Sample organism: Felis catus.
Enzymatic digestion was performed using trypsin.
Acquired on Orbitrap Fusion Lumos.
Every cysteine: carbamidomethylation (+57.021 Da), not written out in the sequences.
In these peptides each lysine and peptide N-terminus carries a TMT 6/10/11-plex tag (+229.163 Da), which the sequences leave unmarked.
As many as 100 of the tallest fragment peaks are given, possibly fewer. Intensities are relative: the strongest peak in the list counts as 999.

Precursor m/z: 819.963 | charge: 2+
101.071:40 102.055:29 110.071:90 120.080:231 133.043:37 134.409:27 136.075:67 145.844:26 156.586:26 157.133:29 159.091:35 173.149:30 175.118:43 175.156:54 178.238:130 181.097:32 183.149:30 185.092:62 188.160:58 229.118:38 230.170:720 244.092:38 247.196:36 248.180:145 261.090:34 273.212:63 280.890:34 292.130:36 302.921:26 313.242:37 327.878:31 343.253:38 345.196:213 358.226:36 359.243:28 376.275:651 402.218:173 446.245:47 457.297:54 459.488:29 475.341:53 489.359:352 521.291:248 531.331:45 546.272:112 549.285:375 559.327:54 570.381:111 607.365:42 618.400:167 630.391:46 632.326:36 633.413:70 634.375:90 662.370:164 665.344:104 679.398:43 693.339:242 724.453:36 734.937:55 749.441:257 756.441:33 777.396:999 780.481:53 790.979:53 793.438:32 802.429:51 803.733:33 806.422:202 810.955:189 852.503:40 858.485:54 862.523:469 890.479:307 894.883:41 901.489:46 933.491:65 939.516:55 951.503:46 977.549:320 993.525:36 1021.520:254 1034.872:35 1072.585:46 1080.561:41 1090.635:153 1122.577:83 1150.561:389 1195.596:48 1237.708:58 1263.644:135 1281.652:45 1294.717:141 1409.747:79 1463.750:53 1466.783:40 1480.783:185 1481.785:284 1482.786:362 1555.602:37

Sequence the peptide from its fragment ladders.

Neutral precursor mass: 1637.911 Da, from m/z 819.963 at charge 2+.

From a start of water plus a proton (19.018), the y ions read from the C-terminal end:
y1 376.275: +357.257 = K(+229.16)
y2 489.359: +113.084 = L/I
y3 618.400: +129.041 = E
y4 749.441: +131.041 = M
y5 862.523: +113.082 = L/I
y6 977.549: +115.026 = D
y7 1090.635: +113.086 = L/I
y8 1237.708: +147.073 = F
y9 1294.717: +57.009 = G
What remains between the final y ion and the whole peptide (MH+)? 344.20 = D with the terminal +229.16

For the b series, read from the N-terminus and start from a proton (1.007):
b1 345.196: +344.189 = D with the terminal +229.16
b2 402.218: +57.022 = G
b3 549.285: +147.067 = F
b4 662.370: +113.085 = L/I
b5 777.396: +115.026 = D
b6 890.479: +113.083 = L/I
b7 1021.520: +131.041 = M
b8 1150.561: +129.041 = E
b9 1263.644: +113.083 = L/I
(MH+ - H2O) less the final b ion: 357.26 = K(+229.16)

The peptide comes out as DGFIDLMELK, calculated mass 1637.910 Da. Note that the steps do not separate L from I.

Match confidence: 0.99
Marked peaks: 777.40 is b5 | 230.17 is intact tag | 376.28 is y1 | 862.52 is y5 | 1150.56 is b8 | 549.29 is b3 | 489.36 is y2 | 977.55 is y6 | 890.48 is b6 | 749.44 is y4 | 1021.52 is b7 | 521.29 is a3 | 120.08 is imm(F) | 345.20 is b1 | 810.96 is precursor-H2O++ | 402.22 is b2 | 618.40 is y3 | 662.37 is b4 | 1090.64 is y7 | 1294.72 is y9 | 1263.64 is b9 | 634.38 is a4 | 1237.71 is y8 | 229.12 is internal ID | 993.53 is a7 | 261.09 is internal ME | 102.06 is imm(E)